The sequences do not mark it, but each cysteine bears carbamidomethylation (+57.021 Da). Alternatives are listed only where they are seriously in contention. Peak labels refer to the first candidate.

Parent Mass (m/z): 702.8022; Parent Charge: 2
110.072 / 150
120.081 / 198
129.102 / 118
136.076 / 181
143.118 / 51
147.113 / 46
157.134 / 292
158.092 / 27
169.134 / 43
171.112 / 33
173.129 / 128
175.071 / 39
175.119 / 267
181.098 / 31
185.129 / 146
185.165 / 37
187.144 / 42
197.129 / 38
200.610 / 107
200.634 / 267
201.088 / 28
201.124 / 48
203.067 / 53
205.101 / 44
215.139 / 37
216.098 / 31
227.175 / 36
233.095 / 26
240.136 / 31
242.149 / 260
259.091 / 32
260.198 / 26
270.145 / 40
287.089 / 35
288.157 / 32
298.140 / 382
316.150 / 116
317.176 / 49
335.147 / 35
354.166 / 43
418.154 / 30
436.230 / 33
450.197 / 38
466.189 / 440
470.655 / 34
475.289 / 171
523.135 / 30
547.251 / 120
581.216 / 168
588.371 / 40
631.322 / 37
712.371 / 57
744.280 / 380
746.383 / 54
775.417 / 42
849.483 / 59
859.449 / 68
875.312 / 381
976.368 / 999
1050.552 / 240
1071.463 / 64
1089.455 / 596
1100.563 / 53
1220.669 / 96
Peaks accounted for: y1 +R at 175.119, y2 +C at 335.147, y3 +M at 466.189, y4 +D at 581.216, y5 +Y at 744.280, y6 +M at 875.312, y7 +T at 976.368, y8 +L at 1089.455, b2 +DS at 203.067, b3 +I at 316.150, y1-NH3 at 158.092, b3-H2O at 298.140, a2 at 175.071, a3 at 288.157, internal SI-CO at 173.129, internal LT-CO at 187.144, internal LT-H2O at 197.129, internal SI at 201.124, internal TM-CO at 205.101, internal LT at 215.139, internal IL at 227.175, internal TM at 233.095, imm Y at 136.076
Top candidate: DSILTMYDMCR [0.99]
Mods: only the fixed ones
Molecular formula: C57H93N15O20S3
Precursor error: +1.1 ppm
Explained intensity: 57%
Bonds covered: 9 of 10
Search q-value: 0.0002
Protein: Multiple inositol polyphosphate phosphatase 1 (LOC100577002, A0A7M7GS32)
Location: 248-258
Taxon: Apis mellifera
Measured neutral mass: 1403.590 Da

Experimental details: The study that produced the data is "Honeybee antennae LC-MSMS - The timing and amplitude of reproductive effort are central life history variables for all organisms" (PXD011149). The sample analysed here came from Apis mellifera. The protease here was trypsin. Instrument for these spectra: Q Exactive.